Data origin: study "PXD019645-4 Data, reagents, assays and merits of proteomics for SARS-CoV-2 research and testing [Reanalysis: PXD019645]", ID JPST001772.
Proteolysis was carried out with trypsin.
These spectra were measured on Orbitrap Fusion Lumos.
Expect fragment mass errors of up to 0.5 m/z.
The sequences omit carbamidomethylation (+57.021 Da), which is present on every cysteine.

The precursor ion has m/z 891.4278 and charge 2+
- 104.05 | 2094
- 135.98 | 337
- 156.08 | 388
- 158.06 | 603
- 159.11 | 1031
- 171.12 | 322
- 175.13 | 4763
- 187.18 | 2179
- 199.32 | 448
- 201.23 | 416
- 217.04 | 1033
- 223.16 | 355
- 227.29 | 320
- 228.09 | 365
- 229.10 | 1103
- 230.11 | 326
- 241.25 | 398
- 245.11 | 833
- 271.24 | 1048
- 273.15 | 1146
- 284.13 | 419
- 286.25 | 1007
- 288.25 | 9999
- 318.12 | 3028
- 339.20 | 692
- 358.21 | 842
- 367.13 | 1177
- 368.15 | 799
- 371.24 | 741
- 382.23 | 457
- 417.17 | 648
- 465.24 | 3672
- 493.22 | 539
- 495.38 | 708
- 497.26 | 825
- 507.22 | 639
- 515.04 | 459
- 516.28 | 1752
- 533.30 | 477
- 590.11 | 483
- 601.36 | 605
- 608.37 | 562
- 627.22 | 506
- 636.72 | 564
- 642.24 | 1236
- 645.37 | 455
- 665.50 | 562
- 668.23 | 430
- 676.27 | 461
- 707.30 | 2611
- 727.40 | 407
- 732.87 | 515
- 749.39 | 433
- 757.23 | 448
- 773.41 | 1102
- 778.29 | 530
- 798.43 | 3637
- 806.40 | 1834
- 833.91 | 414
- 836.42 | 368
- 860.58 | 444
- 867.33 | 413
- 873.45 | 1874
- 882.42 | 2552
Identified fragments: imm(M) 104.05, y1-NH3 158.06, a2 159.11, y1 175.13, b2 187.18, y2-NH3 271.24, y2 288.25, b3 318.12, y3 417.17, y7^2+ 465.24, y4 516.28, y5 645.37, y12^2+ 732.87, y6 773.41, y13^2+ 798.43, parent-H2O^2+ 882.42
Rank 1: GEMLSYGDRQEVEIR (confidence 99%)
Mods: none
Chemical formula: C74H120N22O27S
Error: -0.2 ppm
Share of listed intensity explained: 54%
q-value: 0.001
Measured neutral mass: 1780.841 Da